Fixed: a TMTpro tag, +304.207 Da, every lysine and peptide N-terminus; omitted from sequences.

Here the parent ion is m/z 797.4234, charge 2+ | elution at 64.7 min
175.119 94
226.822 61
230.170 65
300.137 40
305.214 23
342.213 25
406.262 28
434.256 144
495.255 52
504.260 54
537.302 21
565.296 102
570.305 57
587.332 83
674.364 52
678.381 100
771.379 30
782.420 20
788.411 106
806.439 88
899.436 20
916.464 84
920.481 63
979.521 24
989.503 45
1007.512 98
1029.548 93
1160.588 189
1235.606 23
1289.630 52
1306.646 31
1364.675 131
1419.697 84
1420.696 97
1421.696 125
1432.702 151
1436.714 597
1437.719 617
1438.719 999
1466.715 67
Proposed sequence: EMLQNSPMALR 99%
Modifications: only the fixed ones; Elemental formula: C61[13C]7H117N17[15N]2O20S2; Monoisotopic mass: 1592.8339 Da; Bond coverage: 9 of 10; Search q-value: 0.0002
Interpreted peaks: y1 175.119; internal PMA 300.137; whole tag 305.214; y3-NH3 342.213; a1 406.262; b1 434.256; a2 537.302; b2 565.296; y5-NH3 570.305; y5 587.332; y6 674.364; b3 678.381; y7-NH3 771.379; y7 788.411; b4 806.439; y8-NH3 899.436; y8 916.464; b5 920.481; a6 979.521; b6-H2O 989.503; b6 1007.512; y9 1029.548; y10 1160.588; b8 1235.606; b9 1306.646

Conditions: Proteolysis: trypsin. Acquisition instrument: Orbitrap Fusion Lumos.